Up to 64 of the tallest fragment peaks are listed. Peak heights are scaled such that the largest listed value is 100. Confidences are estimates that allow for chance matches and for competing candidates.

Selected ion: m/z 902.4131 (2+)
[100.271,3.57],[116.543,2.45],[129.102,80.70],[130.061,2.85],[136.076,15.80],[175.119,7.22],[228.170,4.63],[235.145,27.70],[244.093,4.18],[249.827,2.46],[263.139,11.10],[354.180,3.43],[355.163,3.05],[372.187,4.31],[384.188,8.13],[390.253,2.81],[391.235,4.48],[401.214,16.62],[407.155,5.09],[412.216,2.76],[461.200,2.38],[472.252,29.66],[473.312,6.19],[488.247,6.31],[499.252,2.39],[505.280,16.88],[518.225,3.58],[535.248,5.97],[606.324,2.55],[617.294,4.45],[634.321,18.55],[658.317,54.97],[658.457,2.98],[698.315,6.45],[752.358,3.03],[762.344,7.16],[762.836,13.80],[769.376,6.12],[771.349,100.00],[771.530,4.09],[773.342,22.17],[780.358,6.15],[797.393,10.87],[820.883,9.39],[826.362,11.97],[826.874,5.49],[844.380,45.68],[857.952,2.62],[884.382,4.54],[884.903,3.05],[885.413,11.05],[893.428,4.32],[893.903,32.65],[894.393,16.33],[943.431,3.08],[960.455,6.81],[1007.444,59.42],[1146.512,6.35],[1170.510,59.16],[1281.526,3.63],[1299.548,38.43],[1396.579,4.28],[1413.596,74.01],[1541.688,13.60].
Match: YVKNEYYADGEAPER
Probability: 99%
Lower-ranked matches: nothing close
PTMs: none | Formula: C80H114N20O28 | Explained intensity: 78% | Bonds covered: 12 of 14 | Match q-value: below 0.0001 | Protein: Isoleucine--tRNA ligase (ileS, F0REU4) | Position in protein: 412-426 | Taxon: Cellulophaga lytica | Measured neutral mass: 1802.812 Da
Fragment matches: 136.08 Imm-Y; 175.12 y(1); 228.17 VK internal; 235.15 a(2); 244.09 NE internal; 263.14 b(2); 354.18 KNE-H2O internal; 355.16 GEAP internal; 372.19 KNE internal; 384.19 y(3)-NH3; 391.24 b(3); 401.21 y(3); 407.16 NEY internal; 472.25 y(4); 488.25 b(4)-NH3; 505.28 b(4); 535.25 KNEY internal; 606.32 a(5); 617.29 b(5)-NH3; 634.32 b(5); 658.32 y(6); 762.34 y(13)-H2O++; 762.84 y(13)-NH3++; 771.35 y(13)++; 773.34 y(7); 780.36 b(6)-NH3; 820.88 y(14)++; 844.38 y(8); 893.90 precursor-NH3++; 960.46 b(7); 1007.44 y(9); 1146.51 b(9); 1170.51 y(10); 1299.55 y(11); 1396.58 y(12)-NH3; 1413.60 y(12); 1541.69 y(13)

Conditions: Species listed for the study: Cellulophaga lytica and Pseudosulfitobacter pseudonitzschiae. The sample: material: cells from agar colonies; medium: RMAR agar (1.2% agar). The digesting enzyme was trypsin. Acquired on Orbitrap Exploris 480 with HCD.